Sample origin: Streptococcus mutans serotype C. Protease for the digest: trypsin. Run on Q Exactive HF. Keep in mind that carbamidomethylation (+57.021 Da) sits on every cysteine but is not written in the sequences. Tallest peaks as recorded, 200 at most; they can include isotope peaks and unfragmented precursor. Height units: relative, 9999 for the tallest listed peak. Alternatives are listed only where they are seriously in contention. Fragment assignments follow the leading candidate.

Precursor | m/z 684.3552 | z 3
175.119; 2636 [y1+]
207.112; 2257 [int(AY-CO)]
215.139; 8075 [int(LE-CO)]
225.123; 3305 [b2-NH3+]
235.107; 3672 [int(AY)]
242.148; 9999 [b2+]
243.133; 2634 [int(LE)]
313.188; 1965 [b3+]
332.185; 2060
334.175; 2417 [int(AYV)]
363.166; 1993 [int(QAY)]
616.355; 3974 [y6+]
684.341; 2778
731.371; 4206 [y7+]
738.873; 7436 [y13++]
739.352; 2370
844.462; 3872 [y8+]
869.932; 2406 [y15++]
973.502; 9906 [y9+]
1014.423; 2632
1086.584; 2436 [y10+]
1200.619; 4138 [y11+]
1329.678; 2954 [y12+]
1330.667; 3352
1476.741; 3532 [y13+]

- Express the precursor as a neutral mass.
  M = (m/z − 1.00728) × 3 = 2050.044 Da.

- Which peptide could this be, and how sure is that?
  LQAYVFENLEIDKNGAAR, confident, 99%

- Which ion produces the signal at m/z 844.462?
  Ion y8+ is the peak at m/z 844.462: the last 8 residues (IDKNGAAR), charge 1+.

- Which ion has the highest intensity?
  The peak at m/z 242.148 is b2+: the first 2 residues (LQ), charge 1+.

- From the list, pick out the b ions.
  b2 and b3.

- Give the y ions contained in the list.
  y1, y6, y7, y8, y9, y10, y11, y12, y13 and y15.